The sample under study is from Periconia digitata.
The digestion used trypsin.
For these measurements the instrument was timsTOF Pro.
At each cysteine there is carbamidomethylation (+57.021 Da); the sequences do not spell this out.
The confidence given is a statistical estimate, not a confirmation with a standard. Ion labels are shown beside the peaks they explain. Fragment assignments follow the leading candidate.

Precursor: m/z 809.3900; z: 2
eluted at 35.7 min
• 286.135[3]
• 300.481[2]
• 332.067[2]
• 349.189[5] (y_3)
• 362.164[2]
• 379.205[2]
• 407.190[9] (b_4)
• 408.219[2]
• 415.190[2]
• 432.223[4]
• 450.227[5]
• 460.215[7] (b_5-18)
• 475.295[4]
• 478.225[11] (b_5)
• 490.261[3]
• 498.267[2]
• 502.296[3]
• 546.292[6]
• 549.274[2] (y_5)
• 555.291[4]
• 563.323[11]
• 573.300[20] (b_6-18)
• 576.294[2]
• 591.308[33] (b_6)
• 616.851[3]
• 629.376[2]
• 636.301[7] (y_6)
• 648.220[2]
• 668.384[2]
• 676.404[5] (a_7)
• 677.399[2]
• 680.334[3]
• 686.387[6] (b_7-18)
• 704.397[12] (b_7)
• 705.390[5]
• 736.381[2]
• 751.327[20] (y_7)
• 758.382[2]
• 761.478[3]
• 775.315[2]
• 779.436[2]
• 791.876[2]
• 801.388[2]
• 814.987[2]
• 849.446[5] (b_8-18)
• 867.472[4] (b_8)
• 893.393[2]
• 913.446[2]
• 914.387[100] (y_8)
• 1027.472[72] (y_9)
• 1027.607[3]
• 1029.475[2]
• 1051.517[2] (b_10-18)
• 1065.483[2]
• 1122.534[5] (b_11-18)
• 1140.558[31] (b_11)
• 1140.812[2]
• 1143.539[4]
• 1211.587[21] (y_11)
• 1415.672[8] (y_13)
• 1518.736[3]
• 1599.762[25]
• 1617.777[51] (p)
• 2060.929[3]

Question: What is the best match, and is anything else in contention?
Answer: {"TTGFALIYDSAEAMK": 0.99}